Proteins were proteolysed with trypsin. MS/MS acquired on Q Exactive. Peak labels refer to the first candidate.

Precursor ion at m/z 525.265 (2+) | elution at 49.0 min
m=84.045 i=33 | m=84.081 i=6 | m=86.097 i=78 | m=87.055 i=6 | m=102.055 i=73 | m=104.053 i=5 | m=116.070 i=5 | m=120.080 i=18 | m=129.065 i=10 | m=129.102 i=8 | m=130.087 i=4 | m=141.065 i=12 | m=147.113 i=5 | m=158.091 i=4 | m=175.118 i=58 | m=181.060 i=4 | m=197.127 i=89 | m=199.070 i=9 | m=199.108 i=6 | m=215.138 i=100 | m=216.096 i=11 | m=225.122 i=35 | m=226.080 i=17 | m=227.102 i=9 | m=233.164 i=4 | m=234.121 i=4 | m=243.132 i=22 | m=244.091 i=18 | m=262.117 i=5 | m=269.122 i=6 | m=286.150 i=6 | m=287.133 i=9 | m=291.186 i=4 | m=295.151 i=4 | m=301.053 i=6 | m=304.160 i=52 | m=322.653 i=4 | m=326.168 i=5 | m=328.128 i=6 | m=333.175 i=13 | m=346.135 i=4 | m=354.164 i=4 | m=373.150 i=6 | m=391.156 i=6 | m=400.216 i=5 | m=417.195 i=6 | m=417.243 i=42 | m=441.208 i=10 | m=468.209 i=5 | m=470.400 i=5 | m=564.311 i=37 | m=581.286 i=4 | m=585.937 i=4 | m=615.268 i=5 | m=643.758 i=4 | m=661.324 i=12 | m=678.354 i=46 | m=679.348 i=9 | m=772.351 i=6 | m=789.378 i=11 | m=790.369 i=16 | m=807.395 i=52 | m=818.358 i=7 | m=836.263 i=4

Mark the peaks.
175.118 (y1 +R) | 304.160 (y2 +E) | 417.243 (y3 +I) | 564.311 (y4 +F) | 678.354 (y5 +N) | 807.395 (y6 +E) | 243.132 (b2 +EL) | 158.091 (y1-NH3) | 286.150 (y2-H2O) | 287.133 (y2-NH3) | 400.216 (y3-NH3) | 661.324 (y5-NH3) | 789.378 (y6-H2O) | 790.369 (y6-NH3) | 225.122 (b2-H2O) | 354.164 (b3-H2O) | 468.209 (b4-H2O) | 615.268 (b5-H2O) | 102.055 (a1) | 215.138 (a2) | 216.096 (int(EN-CO)) | 226.080 (int(EN-H2O)) | 234.121 (int(NF-CO)) | 244.091 (int(EN)) | 262.117 (int(NF)) | 373.150 (int(ENF-H2O)) | 391.156 (int(ENF)) | 84.045 (imm E-H2O) | 86.097 (imm L/I) | 87.055 (imm N) | 120.080 (imm F)

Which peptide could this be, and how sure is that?
ELENFIER (confidence 99%)

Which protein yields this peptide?
HyfR-type DNA-binding transcriptional activator (Modular protein) (NITMOv2_0435, A0A0K2G7B6), residues 782 to 789; it is shared, with other genes numbering 1.